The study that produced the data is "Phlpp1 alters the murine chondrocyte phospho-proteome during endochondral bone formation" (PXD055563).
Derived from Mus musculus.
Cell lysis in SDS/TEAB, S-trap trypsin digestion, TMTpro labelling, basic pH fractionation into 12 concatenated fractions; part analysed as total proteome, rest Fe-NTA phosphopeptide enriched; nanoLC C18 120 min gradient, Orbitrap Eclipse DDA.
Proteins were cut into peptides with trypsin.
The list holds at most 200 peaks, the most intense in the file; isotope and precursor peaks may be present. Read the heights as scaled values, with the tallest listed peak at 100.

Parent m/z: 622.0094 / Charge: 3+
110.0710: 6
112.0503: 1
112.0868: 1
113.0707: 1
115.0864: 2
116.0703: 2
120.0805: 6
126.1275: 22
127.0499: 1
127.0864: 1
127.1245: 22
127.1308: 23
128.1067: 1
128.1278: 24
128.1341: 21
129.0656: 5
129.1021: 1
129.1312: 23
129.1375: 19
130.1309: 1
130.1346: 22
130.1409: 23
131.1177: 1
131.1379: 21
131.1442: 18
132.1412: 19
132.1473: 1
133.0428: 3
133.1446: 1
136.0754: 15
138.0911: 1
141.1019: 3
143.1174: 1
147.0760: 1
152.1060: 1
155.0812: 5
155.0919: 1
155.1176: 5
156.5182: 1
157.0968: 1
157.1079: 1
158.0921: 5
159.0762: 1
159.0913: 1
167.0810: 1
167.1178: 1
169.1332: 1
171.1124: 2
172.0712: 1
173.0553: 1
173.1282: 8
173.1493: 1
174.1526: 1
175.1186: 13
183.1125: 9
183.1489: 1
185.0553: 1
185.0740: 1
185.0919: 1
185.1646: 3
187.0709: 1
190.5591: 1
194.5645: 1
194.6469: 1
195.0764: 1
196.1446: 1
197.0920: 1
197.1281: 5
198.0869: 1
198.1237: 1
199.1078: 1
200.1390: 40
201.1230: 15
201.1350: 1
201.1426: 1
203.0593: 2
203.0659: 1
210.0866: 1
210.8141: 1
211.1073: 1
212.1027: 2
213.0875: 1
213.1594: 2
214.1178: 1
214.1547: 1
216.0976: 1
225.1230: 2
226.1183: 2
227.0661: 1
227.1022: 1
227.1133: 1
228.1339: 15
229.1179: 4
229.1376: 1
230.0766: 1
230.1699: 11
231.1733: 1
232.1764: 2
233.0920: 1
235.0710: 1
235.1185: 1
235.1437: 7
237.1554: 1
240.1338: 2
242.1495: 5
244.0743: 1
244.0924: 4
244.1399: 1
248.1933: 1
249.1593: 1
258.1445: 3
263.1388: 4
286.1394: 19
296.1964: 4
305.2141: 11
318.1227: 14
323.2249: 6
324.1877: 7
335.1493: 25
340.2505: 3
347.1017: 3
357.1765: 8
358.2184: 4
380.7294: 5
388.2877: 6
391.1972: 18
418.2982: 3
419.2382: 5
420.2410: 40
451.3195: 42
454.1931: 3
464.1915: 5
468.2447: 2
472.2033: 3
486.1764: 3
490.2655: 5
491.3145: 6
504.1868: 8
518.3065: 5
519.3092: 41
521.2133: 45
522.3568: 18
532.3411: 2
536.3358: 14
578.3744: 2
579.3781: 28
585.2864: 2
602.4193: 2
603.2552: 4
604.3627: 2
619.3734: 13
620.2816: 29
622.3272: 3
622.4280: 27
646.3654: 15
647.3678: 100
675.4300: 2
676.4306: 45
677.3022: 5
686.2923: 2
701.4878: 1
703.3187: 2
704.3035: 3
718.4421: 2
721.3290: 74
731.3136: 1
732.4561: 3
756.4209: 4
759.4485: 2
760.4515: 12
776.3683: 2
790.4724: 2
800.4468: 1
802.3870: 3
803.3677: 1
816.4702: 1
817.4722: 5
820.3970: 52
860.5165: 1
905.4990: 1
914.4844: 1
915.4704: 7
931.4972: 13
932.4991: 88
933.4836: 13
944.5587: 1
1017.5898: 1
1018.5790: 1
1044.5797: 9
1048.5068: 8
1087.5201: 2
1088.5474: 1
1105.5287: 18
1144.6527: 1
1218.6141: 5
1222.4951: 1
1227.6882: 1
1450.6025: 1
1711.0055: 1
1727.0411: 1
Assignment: NIYVLQDLDNPGAK(tmtpro)
Match probability: 99%
Competing matches: -
Modified residues: a TMTpro tag on K14 | Elemental formula: C77[13C]7H135N19[15N]2O26 | Precursor mass error: +0.1 ppm | Matched intensity: 33% | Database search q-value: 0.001 | Taxon: Mus musculus | Order not fixed by the main ion series: N1-I2, L5-D7
Annotated peaks:
126.1275 reporter ion
127.1245 reporter ion
127.1308 reporter ion
128.1278 reporter ion
128.1341 reporter ion
129.1312 reporter ion
129.1375 reporter ion
130.1309 reporter ion
130.1346 reporter ion
130.1409 reporter ion
131.1379 reporter ion
131.1442 reporter ion
132.1412 reporter ion
132.1473 reporter ion
133.1446 reporter ion
136.0754 Y immonium
200.1390 a2
201.1426 a2 M+1
211.1073 b2-NH3
228.1339 b2
229.1376 b2 M+1
305.2141 intact tag
391.1972 b3
451.3195 y1
490.2655 b4
522.3568 y2
579.3781 y3
676.4306 y4
790.4724 y5
905.4990 y6
1018.5790 y7